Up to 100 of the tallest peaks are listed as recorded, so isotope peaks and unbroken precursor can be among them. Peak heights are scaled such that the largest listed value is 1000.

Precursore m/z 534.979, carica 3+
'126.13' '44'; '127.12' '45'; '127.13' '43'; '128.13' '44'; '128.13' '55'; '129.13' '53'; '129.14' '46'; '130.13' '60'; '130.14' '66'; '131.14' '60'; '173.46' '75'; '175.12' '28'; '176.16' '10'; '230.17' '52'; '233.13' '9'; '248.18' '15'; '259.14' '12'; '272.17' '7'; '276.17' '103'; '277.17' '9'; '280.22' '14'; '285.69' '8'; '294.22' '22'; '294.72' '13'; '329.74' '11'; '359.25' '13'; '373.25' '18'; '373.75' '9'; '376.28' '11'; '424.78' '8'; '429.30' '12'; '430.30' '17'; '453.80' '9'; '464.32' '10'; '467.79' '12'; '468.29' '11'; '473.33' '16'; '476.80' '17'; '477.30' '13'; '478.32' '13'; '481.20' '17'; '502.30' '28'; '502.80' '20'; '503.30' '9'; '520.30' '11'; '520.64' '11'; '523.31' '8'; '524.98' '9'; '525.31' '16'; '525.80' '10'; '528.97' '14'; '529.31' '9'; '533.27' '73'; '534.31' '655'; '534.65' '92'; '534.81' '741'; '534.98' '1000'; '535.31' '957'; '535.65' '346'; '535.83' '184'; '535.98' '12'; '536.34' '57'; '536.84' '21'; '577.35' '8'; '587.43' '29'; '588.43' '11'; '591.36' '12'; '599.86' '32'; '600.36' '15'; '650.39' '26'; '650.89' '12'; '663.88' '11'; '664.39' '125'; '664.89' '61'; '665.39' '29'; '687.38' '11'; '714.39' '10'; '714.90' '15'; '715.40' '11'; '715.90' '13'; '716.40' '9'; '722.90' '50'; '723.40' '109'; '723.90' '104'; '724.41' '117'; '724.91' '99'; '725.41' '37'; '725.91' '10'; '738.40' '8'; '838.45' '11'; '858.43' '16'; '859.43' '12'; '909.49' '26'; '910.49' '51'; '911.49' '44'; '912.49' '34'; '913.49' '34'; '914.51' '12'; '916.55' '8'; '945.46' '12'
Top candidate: [+229.1629]-AK[+229.1629]SPLDQETR
Probability: 99%
Molecular formula: C63[13C]8H121N17[15N]2O22; Theoretical neutral mass: 1601.9143 Da; Share of listed intensity explained: 53%; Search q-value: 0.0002; Protein match: Intraflagellar transport protein 140 homolog (IFT140, Q96RY7); Species: Homo sapiens; Observed mass: 1601.915 Da
Labelled peaks:
| m/z | ion |
|---|---|
| 534.98 | prec+++ |
| 535.31 | prec+++ iso1 |
| 535.65 | prec+++ iso2 |
| 664.39 | b8++ |
| 276.17 | y2 |
| 533.27 | y4 |
| 130.14 | tag reporter |
| 664.89 | b8++ iso1 |
| 130.13 | tag reporter |
| 131.14 | tag reporter |
| 128.13 | tag reporter |
| 129.13 | tag reporter |
| 230.17 | whole tag |
| 129.14 | tag reporter |
| 127.12 | tag reporter |
| 126.13 | tag reporter |
| 128.13 | tag reporter |
| 127.13 | tag reporter |
| 599.86 | b7++ |
| 665.39 | b8++ iso2 |
| 175.12 | y1 |
| 373.25 | b3++ |
| 858.43 | y7 |
| 600.36 | b7++ iso1 |
| 714.90 | b9++ |
| 528.97 | prec-H2O+++ |
| 478.32 | b5++ |
| 715.90 | b9++ iso2 |
| 259.14 | y2-NH3 |
| 859.43 | y7 iso1 |
| 535.98 | prec+++ iso3 |
| 945.46 | y8 |
| 715.40 | b9++ iso1 |
| 329.74 | b2++ |
| 373.75 | b3++ iso1 |
| 529.31 | prec-H2O+++ iso1 |
| 277.17 | y2 iso1 |
| 716.40 | b9++ iso3 |

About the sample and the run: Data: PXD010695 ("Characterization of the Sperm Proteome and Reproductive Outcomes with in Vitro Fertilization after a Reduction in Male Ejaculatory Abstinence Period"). This sample is of Homo sapiens origin. The sample: material: sperm from semen; clinical group: normal. The enzyme used for digestion was trypsin. Data were collected with HCD fragmentation on Orbitrap Fusion.